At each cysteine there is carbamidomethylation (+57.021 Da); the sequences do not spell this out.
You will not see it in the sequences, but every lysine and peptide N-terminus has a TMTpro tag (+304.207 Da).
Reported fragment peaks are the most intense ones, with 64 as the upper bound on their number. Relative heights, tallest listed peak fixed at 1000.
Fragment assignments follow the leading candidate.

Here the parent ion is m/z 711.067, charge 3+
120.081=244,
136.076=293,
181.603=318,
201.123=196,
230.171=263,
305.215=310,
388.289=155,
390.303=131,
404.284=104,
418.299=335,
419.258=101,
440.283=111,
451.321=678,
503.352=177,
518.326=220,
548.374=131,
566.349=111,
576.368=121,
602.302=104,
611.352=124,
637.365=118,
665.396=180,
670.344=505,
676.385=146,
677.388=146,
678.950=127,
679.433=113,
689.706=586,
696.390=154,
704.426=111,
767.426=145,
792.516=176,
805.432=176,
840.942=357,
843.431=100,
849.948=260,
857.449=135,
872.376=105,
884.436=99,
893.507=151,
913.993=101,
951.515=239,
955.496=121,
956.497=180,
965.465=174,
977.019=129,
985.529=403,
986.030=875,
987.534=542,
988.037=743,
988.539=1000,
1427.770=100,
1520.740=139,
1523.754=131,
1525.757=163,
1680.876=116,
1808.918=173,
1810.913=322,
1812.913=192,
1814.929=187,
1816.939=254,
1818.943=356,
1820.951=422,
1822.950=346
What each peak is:
y1+	451.32
y2+	566.35
y3+	679.43
y4+	792.52
y10+	1427.77
y13++	857.45
b1+	418.30
b3+	576.37
b4+	704.43
b13+	1680.88
a1+	390.30
a3+	548.37
cleaved tag	305.22
Plausible peptides:
1. LSAQAQVAEDILDK with a sodium ion in place of a proton (+21.982 Da); the site is not settled (0.90)
Source protein: GTPase-activating protein and VPS9 domain-containing protein 1 (Gapvd1, Q6PAR5)
Position in protein: 1020-1033
Organism: Mus musculus

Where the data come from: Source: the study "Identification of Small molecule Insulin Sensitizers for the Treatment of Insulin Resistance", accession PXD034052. The sample is from Mus musculus. Proteins were subjected to digestion with trypsin. The fragmentation method was HCD, and the measurements were made on Orbitrap Eclipse.